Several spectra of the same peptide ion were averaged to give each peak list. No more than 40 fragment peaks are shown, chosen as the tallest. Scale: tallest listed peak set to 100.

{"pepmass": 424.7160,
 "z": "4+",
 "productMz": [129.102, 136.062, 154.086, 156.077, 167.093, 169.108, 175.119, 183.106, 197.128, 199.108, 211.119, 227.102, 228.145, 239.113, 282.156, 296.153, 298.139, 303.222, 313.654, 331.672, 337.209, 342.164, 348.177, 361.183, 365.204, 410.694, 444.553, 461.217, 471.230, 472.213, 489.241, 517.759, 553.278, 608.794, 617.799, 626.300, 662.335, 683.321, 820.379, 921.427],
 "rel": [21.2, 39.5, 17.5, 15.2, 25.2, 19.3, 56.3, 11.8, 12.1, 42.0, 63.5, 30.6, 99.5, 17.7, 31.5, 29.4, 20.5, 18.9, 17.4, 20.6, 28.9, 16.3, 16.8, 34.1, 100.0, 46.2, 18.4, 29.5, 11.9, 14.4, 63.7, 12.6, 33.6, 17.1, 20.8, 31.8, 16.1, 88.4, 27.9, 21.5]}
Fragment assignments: 175.119 (y1) | 183.106 (b3++) | 199.108 (int(PE-CO)) | 211.119 (b2-NH3) | 227.102 (int(PE)) | 228.145 (b2) | 239.113 (int(TH)) | 296.153 (b5++) | 298.139 (int(PEA)) | 313.654 (y5++) | 331.672 (b6++) | 337.209 (a3) | 342.164 (y6++) | 348.177 (b3-NH3) | 361.183 (y3) | 365.204 (b3) | 410.694 (y7++) | 444.553 (y12+++) | 461.217 (y8++) | 471.230 (y4-H2O) | 472.213 (y4-NH3) | 489.241 (y4) | 517.759 (y9++) | 553.278 (y10++) | 608.794 (y11-H2O++) | 617.799 (y11++) | 626.300 (y5) | 662.335 (b6) | 683.321 (y6) | 820.379 (y7) | 921.427 (y8)
Assignment: ARHPEALTHGHQGER (near certain, 99%)
Modified residues: none
Chemical formula: C70H110N28O22
Cleavages seen: 12 of 14
Protein: Transcriptional repressor PifC (pifC, P10030)
Residues: 289-303
Protein's organism: Escherichia coli
Order not shown by the fragments: A1-R2, G13-E14

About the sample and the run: Sample from Escherichia coli. Precursor fragmentation: HCD.